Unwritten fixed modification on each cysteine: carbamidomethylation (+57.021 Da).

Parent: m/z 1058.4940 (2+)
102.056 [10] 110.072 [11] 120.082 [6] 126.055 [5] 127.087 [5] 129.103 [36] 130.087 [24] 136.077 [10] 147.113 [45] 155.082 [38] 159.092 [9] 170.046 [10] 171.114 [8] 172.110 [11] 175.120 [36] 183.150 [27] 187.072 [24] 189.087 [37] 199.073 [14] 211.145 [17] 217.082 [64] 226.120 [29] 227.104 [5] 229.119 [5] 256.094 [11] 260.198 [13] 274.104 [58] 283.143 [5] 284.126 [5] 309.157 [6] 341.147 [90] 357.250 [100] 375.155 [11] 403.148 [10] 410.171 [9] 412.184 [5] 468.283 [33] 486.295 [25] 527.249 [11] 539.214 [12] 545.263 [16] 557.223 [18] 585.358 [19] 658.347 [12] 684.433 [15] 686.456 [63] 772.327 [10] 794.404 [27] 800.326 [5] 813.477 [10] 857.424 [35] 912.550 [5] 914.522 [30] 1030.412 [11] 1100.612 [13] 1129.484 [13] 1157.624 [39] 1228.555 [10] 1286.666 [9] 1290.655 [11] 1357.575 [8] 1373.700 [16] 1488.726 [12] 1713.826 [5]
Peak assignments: [(147.113, "y1 +K"), (260.198, "y2 +I"), (357.250, "y3 +P"), (486.295, "y4 +E"), (585.358, "y5 +V"), (684.433, "y6 +V"), (813.477, "y7 +E"), (914.522, "y8 +T"), (1100.612, "y9 +W"), (1157.624, "y10 +G"), (1286.666, "y11 +E"), (1373.700, "y12 +S"), (1488.726, "y13 +D"), (1713.826, "y16 +PGA"), (857.424, "y16++"), (217.082, "b2 +SE"), (274.104, "b3 +G"), (403.148, "b4 +E"), (557.223, "b6 +PG"), (129.103, "y1-H2O"), (130.087, "y1-NH3"), (468.283, "y4-H2O"), (199.073, "b2-H2O"), (256.094, "b3-H2O"), (539.214, "b6-H2O"), (189.087, "a2"), (375.155, "a4"), (127.087, "PG-CO internal"), (155.082, "PG internal"), (183.150, "PI-CO internal"), (187.072, "EG internal"), (211.145, "PI internal"), (226.120, "PGA internal"), (227.104, "EP internal"), (229.119, "EV internal"), (284.126, "GEP internal"), (341.147, "GEPG internal"), (102.056, "imm(E)"), (159.092, "imm(W)")]
Putative peptide: SEGEPGADSEGWTEVVEPIK, 99%
PTMs: none; Formula: C91H138N22O36; Calculated mass: 2114.9644 Da; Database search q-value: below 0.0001; Protein: Allantoicase (alc-1, P18407); Organism: Neurospora crassa; Precursor neutral mass: 2114.973 Da

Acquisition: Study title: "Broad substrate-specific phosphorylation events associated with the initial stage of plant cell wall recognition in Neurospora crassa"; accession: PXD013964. Organism: Neurospora crassa. Experimental condition: strain: FGSC 2489; genotype: wild type; medium: Vogel's salts, pre-grown on 2% sucrose; treatment: cellobiose; dose: 0.5%; time: 2 minute. Enzymatic digestion was performed using trypsin. Acquisition instrument: Q Exactive.